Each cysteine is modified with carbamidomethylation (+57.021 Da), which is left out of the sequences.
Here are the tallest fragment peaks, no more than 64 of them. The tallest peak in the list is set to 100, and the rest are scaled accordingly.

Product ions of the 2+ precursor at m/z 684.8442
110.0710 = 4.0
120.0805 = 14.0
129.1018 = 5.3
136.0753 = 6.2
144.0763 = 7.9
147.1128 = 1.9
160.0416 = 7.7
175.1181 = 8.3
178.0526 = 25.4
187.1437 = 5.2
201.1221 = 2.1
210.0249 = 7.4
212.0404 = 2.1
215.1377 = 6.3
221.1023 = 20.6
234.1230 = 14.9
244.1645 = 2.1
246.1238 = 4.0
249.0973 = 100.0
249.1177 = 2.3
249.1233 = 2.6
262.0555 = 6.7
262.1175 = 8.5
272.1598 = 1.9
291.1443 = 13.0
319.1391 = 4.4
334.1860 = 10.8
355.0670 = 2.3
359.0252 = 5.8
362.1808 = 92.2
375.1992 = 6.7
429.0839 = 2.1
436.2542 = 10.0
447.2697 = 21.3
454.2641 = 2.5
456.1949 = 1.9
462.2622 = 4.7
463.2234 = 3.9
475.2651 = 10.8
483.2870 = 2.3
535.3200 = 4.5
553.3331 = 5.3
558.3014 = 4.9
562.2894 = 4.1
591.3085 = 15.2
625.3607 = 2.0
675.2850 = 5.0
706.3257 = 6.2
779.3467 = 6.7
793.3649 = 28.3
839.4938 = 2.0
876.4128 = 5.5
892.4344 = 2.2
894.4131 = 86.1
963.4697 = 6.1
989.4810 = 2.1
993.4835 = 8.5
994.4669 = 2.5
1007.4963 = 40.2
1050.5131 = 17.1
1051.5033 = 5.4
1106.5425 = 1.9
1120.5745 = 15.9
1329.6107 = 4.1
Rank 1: [Gln->pyro-Glu]-QHLITSDESLSR (confident, 99%)
Molecular formula: C57H93N17O22
Explained intensity: 64%
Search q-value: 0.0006
Source protein: J domain-containing protein (dnajc13, Q54LZ3)
Species: Dictyostelium discoideum
Neutral mass: 1367.674 Da
Annotated peaks: 175.1181: y1, 462.2622: y4, 591.3085: y5, 793.3649: y7, 894.4131: y8, 1007.4963: y9, 1120.5745: y10, 249.0973: b2, 362.1808: b3, 475.2651: b4, 989.4810: y9-H2O, 558.3014: b5-H2O, 221.1023: a2, 334.1860: a3, 447.2697: a4, 187.1437: int. IT-CO, 201.1221: int. SL, 215.1377: int. IT, 110.0710: immonium H

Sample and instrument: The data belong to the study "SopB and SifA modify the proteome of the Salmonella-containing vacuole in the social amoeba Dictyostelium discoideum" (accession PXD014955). Organisms in this study: Dictyostelium discoideum and Salmonella enterica subsp. enterica serovar Typhimurium str. 14028S. Conditions of this sample: fraction: gel slice 1. Digestion: trypsin. Mass spectrometer Q Exactive, fragmentation HCD.